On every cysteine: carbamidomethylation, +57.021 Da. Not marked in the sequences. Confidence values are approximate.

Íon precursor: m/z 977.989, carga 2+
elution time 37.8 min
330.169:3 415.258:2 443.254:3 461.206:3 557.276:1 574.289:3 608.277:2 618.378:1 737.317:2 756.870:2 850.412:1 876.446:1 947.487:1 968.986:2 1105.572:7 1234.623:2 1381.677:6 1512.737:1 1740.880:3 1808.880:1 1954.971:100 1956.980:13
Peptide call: ITDIMFEGTAEELKETK - almost certain
Elemental formula: C85H139N19O31S
Explained intensity: 89%
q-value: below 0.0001
Neutral mass: 1953.963 Da
Ion assignments: 330.169 [b3] | 415.258 [a4] | 443.254 [b4] | 461.206 [int. TDIM] | 574.289 [b5] | 618.378 [y5] | 756.870 [y13²⁺] | 850.412 [b7] | 947.487 [y8] | 968.986 [precursor-H2O²⁺] | 1105.572 [y10] | 1234.623 [y11] | 1381.677 [y12] | 1512.737 [y13] | 1740.880 [y15] | 1808.880 [b16] | 1954.971 [precursor]

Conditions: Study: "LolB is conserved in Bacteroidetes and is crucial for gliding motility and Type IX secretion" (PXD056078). The sample was taken from Flavobacterium johnsoniae. Digestion of the proteins employed trypsin. These spectra were measured on timsTOF Pro.